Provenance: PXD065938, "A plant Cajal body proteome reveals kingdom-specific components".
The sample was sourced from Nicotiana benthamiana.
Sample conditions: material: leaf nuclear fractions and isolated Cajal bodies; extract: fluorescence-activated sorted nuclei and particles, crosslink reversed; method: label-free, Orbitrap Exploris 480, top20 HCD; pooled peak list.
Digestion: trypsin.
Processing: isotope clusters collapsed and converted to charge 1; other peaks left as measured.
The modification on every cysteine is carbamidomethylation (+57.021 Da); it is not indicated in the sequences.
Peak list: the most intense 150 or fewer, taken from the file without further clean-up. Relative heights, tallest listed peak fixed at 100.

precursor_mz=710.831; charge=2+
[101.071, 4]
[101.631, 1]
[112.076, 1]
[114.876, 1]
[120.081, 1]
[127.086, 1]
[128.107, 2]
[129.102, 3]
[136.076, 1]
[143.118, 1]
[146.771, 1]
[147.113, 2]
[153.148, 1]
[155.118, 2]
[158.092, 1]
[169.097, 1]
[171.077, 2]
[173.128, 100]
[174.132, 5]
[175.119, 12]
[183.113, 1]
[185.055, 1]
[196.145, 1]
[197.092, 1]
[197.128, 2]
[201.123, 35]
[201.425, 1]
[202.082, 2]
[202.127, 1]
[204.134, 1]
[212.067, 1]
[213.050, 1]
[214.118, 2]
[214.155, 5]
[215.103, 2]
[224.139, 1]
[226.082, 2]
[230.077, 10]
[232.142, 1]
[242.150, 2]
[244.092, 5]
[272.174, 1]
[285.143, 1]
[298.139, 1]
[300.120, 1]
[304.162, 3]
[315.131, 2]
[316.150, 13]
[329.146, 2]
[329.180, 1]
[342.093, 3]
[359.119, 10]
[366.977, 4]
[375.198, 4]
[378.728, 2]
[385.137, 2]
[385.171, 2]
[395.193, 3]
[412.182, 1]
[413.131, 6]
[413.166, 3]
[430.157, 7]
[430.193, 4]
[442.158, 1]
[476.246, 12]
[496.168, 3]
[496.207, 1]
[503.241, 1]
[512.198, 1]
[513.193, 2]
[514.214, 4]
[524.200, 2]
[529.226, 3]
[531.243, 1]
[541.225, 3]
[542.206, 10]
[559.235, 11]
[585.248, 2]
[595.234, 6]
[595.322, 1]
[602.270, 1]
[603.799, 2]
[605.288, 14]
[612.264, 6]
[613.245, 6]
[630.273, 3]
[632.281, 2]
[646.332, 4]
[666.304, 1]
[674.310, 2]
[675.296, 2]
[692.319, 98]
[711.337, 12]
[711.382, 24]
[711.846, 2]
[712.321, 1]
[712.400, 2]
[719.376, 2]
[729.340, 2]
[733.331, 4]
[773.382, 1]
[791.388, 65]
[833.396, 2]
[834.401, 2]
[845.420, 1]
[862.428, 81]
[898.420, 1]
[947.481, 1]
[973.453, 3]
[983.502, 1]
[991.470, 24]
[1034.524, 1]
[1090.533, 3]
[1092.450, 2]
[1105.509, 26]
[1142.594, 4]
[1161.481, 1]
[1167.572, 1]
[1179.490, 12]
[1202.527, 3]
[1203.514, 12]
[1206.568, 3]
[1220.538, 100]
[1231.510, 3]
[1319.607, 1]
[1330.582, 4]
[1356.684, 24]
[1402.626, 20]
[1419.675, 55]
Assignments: no assignments
Interpretation: no reliable match
Neutral mass: 1419.647 Da